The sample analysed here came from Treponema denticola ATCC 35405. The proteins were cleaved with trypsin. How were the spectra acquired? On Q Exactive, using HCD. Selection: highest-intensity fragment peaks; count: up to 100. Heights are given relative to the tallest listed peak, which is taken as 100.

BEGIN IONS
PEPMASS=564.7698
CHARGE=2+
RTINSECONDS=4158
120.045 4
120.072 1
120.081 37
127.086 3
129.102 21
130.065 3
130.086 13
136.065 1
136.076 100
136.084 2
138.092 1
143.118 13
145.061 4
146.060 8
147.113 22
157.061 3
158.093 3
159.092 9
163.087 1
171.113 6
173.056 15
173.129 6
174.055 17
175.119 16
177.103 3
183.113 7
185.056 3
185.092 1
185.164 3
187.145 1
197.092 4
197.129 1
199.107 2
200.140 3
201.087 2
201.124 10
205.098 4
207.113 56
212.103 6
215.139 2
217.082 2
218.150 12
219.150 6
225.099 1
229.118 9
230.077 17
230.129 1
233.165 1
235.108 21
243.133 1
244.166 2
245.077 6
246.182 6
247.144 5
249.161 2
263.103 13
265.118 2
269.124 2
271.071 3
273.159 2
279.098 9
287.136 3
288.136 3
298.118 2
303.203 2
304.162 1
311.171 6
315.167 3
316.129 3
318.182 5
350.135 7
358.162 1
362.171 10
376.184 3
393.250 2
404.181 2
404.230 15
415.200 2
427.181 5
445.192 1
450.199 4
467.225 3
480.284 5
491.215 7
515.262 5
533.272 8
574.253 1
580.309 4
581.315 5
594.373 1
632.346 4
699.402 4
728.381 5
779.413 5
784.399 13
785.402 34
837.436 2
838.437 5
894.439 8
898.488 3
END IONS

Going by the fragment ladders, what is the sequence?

The neutral mass calculated from the precursor m/z 564.7698 and charge 2+ is 1127.525 Da.

In the y series, reading runs from the C-terminus and begins at water plus a proton (19.018):
y1 147.113: +128.095 = K
y2 218.150: +71.037 = A
y3 404.230: +186.080 = W
y4 533.272: +129.042 = E
y5 632.346: +99.074 = V
y6 779.413: +147.067 = F
y7 894.439: +115.026 = D
What remains between the final y ion and the whole peptide (MH+)? 234.09 = a gap, perhaps A + Y, or F + S, or H + P

b-ion series, N-terminus onward, starting at 1.007 (a proton):
b2 235.108: +234.101 = a gap, perhaps A + Y, or F + S, or H + P
b3 350.135: +115.027 = D

Combined: (234.101 Da)DFVEWAK. These steps give only the mass of each gap.

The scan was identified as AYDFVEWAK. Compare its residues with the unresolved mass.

234.101 Da is AY, whose residues add up to 234.100.
Peptide mass: 1127.529 Da (calculated).

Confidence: secure, 99%
Annotation: 120.081 imm(F); 129.102 y1-H2O+; 130.086 y1-NH3+; 136.076 imm(Y); 147.113 y1+; 159.092 imm(W); 200.140 y2-H2O+; 201.124 y2-NH3+; 207.113 a2+; 218.150 y2+; 219.150 internal-FV-CO; 229.118 internal-VE; 235.108 b2+; 247.144 internal-FV; 263.103 internal-DF; 279.098 internal-YD; 288.136 internal-EW-CO; 298.118 internal-EW-H2O; 316.129 internal-EW; 350.135 b3+; 362.171 internal-DFV; 404.230 y3+; 415.200 internal-VEW; 491.215 internal-DFVE; 515.262 y4-H2O+; 533.272 y4+; 632.346 y5+; 779.413 y6+; 894.439 y7+